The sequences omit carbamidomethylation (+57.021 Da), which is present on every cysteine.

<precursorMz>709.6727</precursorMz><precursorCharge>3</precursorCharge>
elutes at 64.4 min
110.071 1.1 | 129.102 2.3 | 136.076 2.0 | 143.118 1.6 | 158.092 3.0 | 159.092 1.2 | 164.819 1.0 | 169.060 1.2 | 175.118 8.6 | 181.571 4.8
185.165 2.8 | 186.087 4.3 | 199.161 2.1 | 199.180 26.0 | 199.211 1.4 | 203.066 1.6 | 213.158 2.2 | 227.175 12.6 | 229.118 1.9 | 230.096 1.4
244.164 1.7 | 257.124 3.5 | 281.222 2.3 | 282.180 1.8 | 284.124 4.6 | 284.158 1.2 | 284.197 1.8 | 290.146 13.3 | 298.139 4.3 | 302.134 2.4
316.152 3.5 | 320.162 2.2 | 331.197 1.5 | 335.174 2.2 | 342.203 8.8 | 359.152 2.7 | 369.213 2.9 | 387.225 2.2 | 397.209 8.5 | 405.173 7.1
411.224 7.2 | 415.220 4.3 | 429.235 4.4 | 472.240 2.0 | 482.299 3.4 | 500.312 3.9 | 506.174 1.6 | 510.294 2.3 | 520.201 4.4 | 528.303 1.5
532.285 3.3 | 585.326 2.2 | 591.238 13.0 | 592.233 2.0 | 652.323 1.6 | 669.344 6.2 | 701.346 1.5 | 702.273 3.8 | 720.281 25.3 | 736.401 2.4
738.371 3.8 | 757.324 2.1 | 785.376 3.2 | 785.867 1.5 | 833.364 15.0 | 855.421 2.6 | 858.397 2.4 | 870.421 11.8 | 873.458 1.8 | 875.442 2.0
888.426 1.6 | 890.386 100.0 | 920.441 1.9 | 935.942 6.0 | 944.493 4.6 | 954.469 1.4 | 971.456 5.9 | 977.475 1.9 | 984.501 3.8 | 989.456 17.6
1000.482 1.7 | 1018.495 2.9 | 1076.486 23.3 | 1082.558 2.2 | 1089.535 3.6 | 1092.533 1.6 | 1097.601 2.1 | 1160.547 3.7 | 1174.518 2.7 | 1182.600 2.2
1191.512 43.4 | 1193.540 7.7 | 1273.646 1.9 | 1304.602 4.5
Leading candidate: NAAMGLEEETHAHYIDVAR
Confidence: high, 90%
Elemental formula: C90H139N27O31S
Error: +5.2 ppm
Intensity explained: 11%
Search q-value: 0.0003
Source protein: Serine/threonine-protein kinase SMG1 (SMG1, Q96Q15)
Species: Homo sapiens
Measured neutral mass: 2125.996 Da
Residues the ladder does not order: N1-A2, G5-L6, T10-H11, Y14-A18
Ion assignments:
175.118: y1 +R
736.401: y6
873.458: y7 +H
944.493: y8 +A
1182.600: y10 +TH
785.376: y13(2+) +EEE
870.421: y15(2+) +GL
935.942: y16(2+) +M
971.456: y17(2+) +A
186.087: b2 +NA
257.124: b3 +A
169.060: b2-NH3
158.092: a2
110.071: imm(H)
136.076: imm(Y)
Another precursor seems to contribute: ILDSVGIEADDDR (2+), giving b2 227.175, y2 290.146, b3 342.203, y3 405.173, b4 429.235, y4 520.201, b5 528.303, b6 585.326, y5 591.238, y6 720.281, y7 833.364, y8 890.386, y9 989.456, y10 1076.486, y11 1191.512, y12 1304.602

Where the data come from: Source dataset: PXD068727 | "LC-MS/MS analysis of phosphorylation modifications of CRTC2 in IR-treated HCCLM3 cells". The analysed material came from Homo sapiens. Sample conditions: strain: HCCLM3; material: cells; treatment: ionizing irradiation; extract: CRTC2 pull-down, tryptic digest. Protease: trypsin. Acquired on Orbitrap Eclipse with HCD.